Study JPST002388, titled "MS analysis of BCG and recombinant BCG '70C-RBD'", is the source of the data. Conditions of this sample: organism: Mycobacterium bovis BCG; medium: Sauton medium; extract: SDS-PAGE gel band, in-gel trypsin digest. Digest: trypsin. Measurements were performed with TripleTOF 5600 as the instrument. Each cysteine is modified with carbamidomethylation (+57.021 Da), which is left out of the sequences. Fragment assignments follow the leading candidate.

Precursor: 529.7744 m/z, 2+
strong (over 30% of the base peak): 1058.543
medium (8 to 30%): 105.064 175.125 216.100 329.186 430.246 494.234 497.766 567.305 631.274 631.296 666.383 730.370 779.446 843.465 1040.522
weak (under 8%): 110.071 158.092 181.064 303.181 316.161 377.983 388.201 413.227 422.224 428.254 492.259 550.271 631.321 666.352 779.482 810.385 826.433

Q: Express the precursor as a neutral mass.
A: 1057.534 Da, from (m/z − 1.00728) × 2.

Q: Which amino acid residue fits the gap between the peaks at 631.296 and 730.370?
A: They sit 99.074 apart, and that matches valine (V) (residue mass 99.068).

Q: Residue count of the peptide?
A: 9 residues in total.

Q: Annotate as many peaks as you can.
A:
ion	m/z
y1	175.125
y4	494.234
y5	631.296
y5^2+	316.161
y6	730.370
y7	843.465
y7^2+	422.224
b2	216.100
b3	329.186
b4	428.254
b6	666.352
y1-NH3	158.092
y4-CH4SO	430.246
y5-CH4SO	567.305
y6-CH4SO	666.383
y7-NH3	826.433
y7-H2O^2+	413.227
parent	1058.543
imm. H	110.071

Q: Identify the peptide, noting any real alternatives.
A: SQLVHTM[Oxidation]AR
Estimated confidence: 99%
Competing matches: -

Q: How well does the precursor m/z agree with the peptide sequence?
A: The calculated m/z comes out at 529.7742, for an error of +0.4 ppm.